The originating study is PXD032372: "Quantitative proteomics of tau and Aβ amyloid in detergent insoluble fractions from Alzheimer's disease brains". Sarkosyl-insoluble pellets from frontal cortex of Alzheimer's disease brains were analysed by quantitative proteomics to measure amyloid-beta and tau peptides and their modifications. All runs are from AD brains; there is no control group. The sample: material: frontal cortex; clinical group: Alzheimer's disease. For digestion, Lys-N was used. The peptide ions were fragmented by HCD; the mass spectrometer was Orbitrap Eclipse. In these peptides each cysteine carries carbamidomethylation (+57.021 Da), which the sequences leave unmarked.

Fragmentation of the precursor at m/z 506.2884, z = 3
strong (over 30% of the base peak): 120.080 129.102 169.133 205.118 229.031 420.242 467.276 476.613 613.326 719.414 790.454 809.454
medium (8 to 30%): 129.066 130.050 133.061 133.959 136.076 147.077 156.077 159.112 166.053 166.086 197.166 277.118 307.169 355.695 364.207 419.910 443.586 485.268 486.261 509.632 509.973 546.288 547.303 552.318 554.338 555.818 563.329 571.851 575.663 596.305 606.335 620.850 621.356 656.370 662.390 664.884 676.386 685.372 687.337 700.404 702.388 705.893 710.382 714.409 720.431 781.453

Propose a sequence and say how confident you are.
KKIQNDAGVRIQF
How sure: almost certain

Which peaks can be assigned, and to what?
120.080 -> F immonium, 129.102 -> b2^2, 166.086 -> y1, 277.118 -> y2-NH3, 355.695 -> b6-NH3^2, 364.207 -> b6^2, 547.303 -> b10-NH3^2, 555.818 -> b10^2, 563.329 -> y4, 662.390 -> y5, 676.386 -> b12^2, 702.388 -> y6-NH3, 710.382 -> b6-NH3, 719.414 -> y6, 790.454 -> y7

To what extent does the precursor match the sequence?
Theoretical m/z 506.2913; mass error -5.8 ppm.

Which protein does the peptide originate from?
Far upstream element-binding protein 1 (FUBP1, Q96AE4), residues 299 to 311 (not unique: other genes encoding it, 2).